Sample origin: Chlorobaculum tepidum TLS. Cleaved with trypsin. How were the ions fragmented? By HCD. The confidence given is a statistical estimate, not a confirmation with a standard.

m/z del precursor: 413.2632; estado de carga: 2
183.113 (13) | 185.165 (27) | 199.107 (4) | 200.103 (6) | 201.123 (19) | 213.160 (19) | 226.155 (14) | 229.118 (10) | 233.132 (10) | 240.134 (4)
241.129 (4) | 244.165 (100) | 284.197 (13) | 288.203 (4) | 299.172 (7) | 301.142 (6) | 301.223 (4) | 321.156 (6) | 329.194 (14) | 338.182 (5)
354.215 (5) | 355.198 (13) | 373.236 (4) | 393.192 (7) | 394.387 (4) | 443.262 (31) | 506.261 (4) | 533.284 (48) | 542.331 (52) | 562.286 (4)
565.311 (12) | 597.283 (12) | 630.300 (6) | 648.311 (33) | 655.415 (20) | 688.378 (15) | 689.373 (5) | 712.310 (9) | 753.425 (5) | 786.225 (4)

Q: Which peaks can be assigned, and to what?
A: 244.165 -> y_2 +PK | 443.262 -> y_4 +AQ | 542.331 -> y_5 +V | 655.415 -> y_6 +I | 284.197 -> b_3 +GLI | 226.155 -> y_2-H2O | 354.215 -> y_3-H2O | 355.198 -> y_3-NH3 | 299.172 -> int VAQ

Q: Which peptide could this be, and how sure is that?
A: GLIVAQPK
Probability: 99%